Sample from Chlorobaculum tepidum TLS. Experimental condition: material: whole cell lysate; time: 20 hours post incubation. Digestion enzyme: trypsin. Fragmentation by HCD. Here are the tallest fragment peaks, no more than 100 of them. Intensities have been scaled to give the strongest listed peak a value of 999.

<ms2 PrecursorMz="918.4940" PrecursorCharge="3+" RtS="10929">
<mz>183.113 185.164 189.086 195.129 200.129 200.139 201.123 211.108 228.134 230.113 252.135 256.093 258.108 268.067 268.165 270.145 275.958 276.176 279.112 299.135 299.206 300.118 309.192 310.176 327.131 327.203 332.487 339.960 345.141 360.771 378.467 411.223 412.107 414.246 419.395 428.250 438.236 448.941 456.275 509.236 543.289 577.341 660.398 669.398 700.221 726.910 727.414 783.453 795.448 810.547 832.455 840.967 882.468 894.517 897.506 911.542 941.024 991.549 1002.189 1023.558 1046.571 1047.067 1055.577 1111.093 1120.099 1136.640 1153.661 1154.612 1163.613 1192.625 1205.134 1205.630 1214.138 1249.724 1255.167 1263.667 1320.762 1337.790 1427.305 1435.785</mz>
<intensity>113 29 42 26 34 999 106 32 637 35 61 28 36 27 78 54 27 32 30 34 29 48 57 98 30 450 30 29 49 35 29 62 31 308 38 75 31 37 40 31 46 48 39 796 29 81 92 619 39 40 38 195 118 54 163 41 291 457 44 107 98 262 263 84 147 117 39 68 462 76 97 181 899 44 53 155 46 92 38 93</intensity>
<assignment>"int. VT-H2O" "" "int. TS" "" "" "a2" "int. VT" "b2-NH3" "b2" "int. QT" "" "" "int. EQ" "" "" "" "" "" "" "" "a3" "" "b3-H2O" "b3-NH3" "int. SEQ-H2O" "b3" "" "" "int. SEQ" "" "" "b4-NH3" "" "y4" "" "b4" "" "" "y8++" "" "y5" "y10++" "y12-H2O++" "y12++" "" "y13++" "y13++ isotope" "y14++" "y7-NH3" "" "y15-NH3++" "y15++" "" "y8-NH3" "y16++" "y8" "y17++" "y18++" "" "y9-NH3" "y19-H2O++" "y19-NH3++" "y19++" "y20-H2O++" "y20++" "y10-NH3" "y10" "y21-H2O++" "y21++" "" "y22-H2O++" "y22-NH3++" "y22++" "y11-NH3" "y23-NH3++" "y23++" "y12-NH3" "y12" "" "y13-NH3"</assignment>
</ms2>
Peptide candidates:
#1 NLVTSEQTSLDLDAIIEVLREPAAR (prob. 99%)
Theoretical neutral mass: 2752.4607 Da
Mass error: -0.2 ppm
Intensity explained: 89%
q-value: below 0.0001
Observed mass: 2752.460 Da
Order not shown by the fragments: N1-L2, A14-I15, I16-E17, V18-R20, P22-R25